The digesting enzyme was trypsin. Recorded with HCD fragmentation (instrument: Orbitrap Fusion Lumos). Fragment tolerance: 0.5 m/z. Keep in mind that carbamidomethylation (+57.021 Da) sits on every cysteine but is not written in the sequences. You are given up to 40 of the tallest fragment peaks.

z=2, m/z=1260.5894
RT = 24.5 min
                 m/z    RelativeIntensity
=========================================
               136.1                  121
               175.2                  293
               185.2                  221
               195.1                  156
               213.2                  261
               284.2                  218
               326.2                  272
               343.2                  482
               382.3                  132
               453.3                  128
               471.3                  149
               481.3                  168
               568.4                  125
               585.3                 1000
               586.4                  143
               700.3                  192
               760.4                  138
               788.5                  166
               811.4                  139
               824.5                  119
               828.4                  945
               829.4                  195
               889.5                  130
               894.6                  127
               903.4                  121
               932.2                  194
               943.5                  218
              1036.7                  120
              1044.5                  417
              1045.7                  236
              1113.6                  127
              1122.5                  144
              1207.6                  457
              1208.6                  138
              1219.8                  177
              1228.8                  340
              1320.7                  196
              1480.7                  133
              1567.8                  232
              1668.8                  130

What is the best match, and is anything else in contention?
- LVAM[+15.9949]GGIGHTSCLYTDQDNQPAR: 0.99

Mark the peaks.
136.1 [imm. Y] | 175.2 [y(1)] | 185.2 [a(2)] | 195.1 [b(2)-H2O] | 213.2 [b(2)] | 284.2 [b(3)] | 326.2 [y(3)-NH3] | 343.2 [y(3)] | 453.3 [y(4)-H2O] | 471.3 [y(4)] | 568.4 [y(5)-NH3] | 585.3 [y(5)] | 586.4 [y(5) isotope] | 700.3 [y(6)] | 811.4 [y(7)-NH3] | 824.5 [a(9)] | 828.4 [y(7)] | 829.4 [y(7) isotope] | 894.6 [y(15)-H2O^2+] | 903.4 [y(15)^2+] | 932.2 [y(16)^2+] | 943.5 [y(8)] | 1036.7 [y(19)-H2O^2+] | 1044.5 [y(9)] | 1207.6 [y(10)] | 1208.6 [y(10) isotope] | 1320.7 [y(11)] | 1480.7 [y(12)] | 1567.8 [y(13)] | 1668.8 [y(14)]